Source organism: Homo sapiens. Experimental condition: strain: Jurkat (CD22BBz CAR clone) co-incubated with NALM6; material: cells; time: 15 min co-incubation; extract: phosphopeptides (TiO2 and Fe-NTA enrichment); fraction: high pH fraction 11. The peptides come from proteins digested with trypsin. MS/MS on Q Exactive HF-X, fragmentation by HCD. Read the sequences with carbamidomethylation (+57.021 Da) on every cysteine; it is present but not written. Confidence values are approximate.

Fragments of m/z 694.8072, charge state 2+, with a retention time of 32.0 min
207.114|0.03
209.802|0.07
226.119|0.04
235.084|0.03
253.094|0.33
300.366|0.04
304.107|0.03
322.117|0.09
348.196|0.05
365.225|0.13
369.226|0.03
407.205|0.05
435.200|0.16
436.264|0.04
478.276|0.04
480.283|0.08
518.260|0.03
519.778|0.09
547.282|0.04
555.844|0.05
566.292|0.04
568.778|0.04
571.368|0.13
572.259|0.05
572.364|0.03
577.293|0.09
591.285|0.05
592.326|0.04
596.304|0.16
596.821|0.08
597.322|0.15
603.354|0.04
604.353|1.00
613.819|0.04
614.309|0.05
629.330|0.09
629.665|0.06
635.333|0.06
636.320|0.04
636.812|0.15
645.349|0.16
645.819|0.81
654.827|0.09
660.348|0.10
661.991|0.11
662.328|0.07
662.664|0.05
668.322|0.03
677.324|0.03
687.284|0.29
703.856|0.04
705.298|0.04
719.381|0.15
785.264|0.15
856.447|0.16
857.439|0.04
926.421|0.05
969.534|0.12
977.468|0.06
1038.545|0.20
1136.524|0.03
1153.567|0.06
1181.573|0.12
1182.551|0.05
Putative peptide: HDS[+79.9663]LHDPAAPSR[+6.0201]
How sure: 99%
Other possibilities: none in contention
Formula: C48[13C]6H84N19O22P
Monoisotopic mass: 1387.5977 Da
Intensity explained: 60%
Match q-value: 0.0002
Protein's organism: Homo sapiens
Measured neutral mass: 1387.600 Da
Residues the ladder does not order: H1-D2, P7-A8, P10-R12
Ion assignments: 604.353 y6, 645.819 precursor-H3PO4^2, 253.094 b2, 687.284 b6-H3PO4, 1038.545 y10-H3PO4, 435.200 b4-H3PO4, 856.447 y8, 719.381 y7, 785.264 b6, 365.225 y3, 969.534 y9, 322.117 b3-H3PO4, 519.778 y10-H3PO4^2, 577.293 y11-H3PO4^2, 1153.567 y11-H3PO4, 348.196 y3-NH3, 572.259 b5-H3PO4, 926.421 b9-H3PO4, 436.264 y4, 235.084 b2-H2O, 1136.524 y10